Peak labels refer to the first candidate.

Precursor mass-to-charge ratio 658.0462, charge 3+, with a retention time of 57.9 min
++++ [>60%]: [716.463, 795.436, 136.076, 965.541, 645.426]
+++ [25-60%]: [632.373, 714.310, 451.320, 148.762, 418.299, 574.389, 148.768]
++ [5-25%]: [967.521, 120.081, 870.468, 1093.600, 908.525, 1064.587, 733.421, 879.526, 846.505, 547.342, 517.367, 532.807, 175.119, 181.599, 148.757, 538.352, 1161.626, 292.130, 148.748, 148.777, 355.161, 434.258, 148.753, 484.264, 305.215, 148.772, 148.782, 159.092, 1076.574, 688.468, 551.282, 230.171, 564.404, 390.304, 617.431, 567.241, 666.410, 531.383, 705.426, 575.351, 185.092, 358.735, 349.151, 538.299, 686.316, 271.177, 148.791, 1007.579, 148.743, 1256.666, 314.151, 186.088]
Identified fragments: y1 +R at 175.12; y5 at 575.35; y6 +G at 632.37; y7 +Y at 795.44; y8 +I at 908.53; y9 +G at 965.54; y10 +Q at 1093.60; y11 +Y at 1256.67; b1 +(tmtpro)-L at 418.30; b2 +V at 517.37; b3 +G at 574.39; b4 +A at 645.43; b5 +A at 716.46; b6 +Y at 879.53; b7 +Q at 1007.58; y2-NH3 at 271.18; y10-NH3 at 1076.57; y10-H2O++ at 538.30; a1 at 390.30; a4 at 617.43; a5 at 688.47; internal QG at 186.09; internal YQ at 292.13; internal YQG at 349.15; imm. Y at 136.08; intact tag at 305.22
Ranked matches:
1. (tmtpro)-LVGAAYQGIYGSSLLR (very high)
Formula: C84[13C]7H147N21[15N]2O25
Calculated mass: 1971.1114 Da
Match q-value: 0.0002
Protein: Uncharacterized aarF domain-containing protein kinase 5 (Adck5, Q80V03)
Position in protein: 515-530
Protein's organism: Mus musculus
Measured neutral mass: 1971.117 Da
Order not shown by the fragments: S12-L15

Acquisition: Derived from Mus musculus. Sample conditions: multiplex: pooled TMTpro-16plex channels of mixed experimental conditions. The protease here was trypsin. Fragmentation by HCD; spectra measured on Orbitrap Eclipse.